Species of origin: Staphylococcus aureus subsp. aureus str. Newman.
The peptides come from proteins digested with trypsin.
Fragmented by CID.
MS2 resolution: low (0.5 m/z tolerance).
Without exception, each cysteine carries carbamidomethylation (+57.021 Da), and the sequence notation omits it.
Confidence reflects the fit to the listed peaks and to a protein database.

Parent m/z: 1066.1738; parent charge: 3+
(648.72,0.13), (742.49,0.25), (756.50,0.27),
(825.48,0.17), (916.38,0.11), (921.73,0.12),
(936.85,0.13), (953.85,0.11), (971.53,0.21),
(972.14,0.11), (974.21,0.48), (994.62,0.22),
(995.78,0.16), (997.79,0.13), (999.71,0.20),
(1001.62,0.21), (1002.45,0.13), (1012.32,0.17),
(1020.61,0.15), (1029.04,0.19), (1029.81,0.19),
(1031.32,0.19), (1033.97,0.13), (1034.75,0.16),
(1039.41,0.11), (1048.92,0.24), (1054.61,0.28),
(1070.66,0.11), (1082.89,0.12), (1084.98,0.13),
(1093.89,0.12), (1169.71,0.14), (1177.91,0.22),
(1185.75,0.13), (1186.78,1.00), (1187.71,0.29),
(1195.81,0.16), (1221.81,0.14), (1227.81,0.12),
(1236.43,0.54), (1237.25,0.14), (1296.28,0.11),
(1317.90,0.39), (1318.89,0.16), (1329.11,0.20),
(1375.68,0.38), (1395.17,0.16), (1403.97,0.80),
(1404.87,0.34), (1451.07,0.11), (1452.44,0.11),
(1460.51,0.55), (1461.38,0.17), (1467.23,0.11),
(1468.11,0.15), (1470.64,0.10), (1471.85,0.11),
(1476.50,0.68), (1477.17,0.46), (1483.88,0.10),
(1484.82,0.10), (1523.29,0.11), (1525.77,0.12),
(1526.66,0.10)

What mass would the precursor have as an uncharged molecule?
A neutral mass of 3195.500 Da follows from (m/z − 1.00728) × 3.

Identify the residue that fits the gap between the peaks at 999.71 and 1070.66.
The residue mass of alanine (A) is 71.04, which matches the gap of 70.95.

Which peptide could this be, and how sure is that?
{"YNLGDYVWEDTNKDGIQDANEPGIKDVK": "99%"}

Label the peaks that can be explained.
742.49 [y14^2]; 756.50 [y7]; 825.48 [b7]; 971.53 [y18^2]; 974.21 [y26^3]; 999.71 [y9]; 1029.04 [y19^2]; 1070.66 [y10]; 1093.89 [y20^2]; 1185.75 [y11]; 1186.78 [y21^2]; 1236.43 [y22^2]; 1317.90 [y23^2]; 1403.97 [y25^2]; 1460.51 [y26^2]; 1470.64 [b12]; 1476.50 [b26^2]; 1483.88 [y14]; 1484.82 [y14 isotope]; 1525.77 [b27^2]

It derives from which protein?
Serine-aspartate repeat-containing protein E (sdrE, O86489), residues 721 to 748.

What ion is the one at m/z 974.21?
m/z 974.21 is assigned as y26^3, that is, the last 26 residues (LGDYVWEDTNKDGIQDANEPGIKDVK), charge 3+.